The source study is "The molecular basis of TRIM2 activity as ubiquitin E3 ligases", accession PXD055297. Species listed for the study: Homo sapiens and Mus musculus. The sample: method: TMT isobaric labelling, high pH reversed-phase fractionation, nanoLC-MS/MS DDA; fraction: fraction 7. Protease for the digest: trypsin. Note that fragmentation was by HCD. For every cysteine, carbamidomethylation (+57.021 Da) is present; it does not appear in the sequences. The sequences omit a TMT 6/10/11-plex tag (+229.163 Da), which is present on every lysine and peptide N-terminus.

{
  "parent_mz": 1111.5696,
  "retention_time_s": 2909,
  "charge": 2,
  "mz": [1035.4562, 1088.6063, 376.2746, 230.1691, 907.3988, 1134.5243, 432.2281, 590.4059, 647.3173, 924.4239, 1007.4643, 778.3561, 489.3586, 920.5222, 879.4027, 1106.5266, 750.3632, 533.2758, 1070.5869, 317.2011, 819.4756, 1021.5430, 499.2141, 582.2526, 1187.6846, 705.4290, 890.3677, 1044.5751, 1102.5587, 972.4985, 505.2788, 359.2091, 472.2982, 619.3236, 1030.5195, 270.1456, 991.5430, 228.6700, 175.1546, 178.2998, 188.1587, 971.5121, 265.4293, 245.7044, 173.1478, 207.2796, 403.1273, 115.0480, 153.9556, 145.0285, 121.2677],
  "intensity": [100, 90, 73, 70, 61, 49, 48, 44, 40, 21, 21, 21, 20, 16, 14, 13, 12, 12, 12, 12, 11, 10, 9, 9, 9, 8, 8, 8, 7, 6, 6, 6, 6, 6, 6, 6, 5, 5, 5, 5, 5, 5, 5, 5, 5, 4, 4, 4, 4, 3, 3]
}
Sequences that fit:
* SDTNMEQVPATNDTIK (99%)
Modified residues: only the fixed ones; Elemental formula: C87[13C]8H158N22[15N]2O34S; Monoisotopic mass: 2221.1302 Da; Precursor error: -2.5 ppm; Intensity explained: 84%
Peak assignments: {"376.2746": "y1", "489.3586": "y2", "590.4059": "y3", "705.4290": "y4", "819.4756": "y5", "920.5222": "y6", "1088.6063": "y8", "1187.6846": "y9", "317.2011": "b1", "432.2281": "b2", "533.2758": "b3", "647.3173": "b4", "778.3561": "b5", "907.3988": "b6", "1035.4562": "b7", "1134.5243": "b8", "890.3677": "b6-17", "505.2788": "a3", "619.3236": "a4", "750.3632": "a5", "879.4027": "a6", "1007.4643": "a7", "1106.5266": "a8", "1102.5587": "precursor-18^2+", "270.1456": "internal-PAT", "499.2141": "internal-PATND", "230.1691": "whole tag"}